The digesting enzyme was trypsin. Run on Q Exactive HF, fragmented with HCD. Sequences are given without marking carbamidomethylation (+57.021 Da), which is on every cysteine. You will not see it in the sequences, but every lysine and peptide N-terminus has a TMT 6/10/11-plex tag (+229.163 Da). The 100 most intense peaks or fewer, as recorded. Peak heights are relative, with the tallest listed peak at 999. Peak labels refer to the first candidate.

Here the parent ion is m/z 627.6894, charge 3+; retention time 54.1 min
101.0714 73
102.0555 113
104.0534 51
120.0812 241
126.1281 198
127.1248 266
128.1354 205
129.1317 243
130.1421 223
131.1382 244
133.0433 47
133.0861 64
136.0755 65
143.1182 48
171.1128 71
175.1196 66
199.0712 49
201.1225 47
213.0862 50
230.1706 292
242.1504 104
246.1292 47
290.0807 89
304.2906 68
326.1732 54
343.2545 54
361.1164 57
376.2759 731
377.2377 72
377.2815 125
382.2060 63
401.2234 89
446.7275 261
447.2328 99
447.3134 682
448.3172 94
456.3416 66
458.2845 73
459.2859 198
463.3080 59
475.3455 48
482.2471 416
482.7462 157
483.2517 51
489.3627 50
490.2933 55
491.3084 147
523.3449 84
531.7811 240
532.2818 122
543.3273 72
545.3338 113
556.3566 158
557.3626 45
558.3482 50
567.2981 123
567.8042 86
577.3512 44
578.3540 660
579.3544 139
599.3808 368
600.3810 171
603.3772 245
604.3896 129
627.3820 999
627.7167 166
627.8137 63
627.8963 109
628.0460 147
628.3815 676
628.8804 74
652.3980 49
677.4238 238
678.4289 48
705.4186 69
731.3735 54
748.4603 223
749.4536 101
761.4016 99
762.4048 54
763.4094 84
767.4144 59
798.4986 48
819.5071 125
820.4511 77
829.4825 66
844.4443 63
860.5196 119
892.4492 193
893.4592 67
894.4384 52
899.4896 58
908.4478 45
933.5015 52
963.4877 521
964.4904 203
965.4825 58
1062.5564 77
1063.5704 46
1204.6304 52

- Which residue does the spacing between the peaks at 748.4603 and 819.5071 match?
  The gap is 71.0468, which matches alanine (A), residue mass 71.0371.

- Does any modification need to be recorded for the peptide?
  Yes. Modification entry: oxidation on M1.

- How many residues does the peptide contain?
  13 amino acid residues.

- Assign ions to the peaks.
  102.0555 is imm E; 104.0534 is imm M; 126.1281 is tag reporter; 127.1248 is tag reporter; 128.1354 is tag reporter; 129.1317 is tag reporter; 130.1421 is tag reporter; 131.1382 is tag reporter; 133.0433 is imm C(cam); 230.1706 is whole tag; 242.1504 is internal AVA; 361.1164 is internal CEA; 376.2759 is y1; 377.2815 is y1 isotope; 447.3134 is y2; 448.3172 is y2 isotope; 490.2933 is b2; 578.3540 is y3; 579.3544 is y3 isotope; 603.3772 is b3; 677.4238 is y4; 678.4289 is y4 isotope; 748.4603 is y5; 763.4094 is b4; 819.5071 is y6; 892.4492 is b5; 893.4592 is b5 isotope; 899.4896 is b6-CH4SO; 963.4877 is b6; 964.4904 is b6 isotope; 1062.5564 is b7; 1204.6304 is b9

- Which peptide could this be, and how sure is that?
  {"M(+15.99)LLCEAVAAVMAK": 0.99}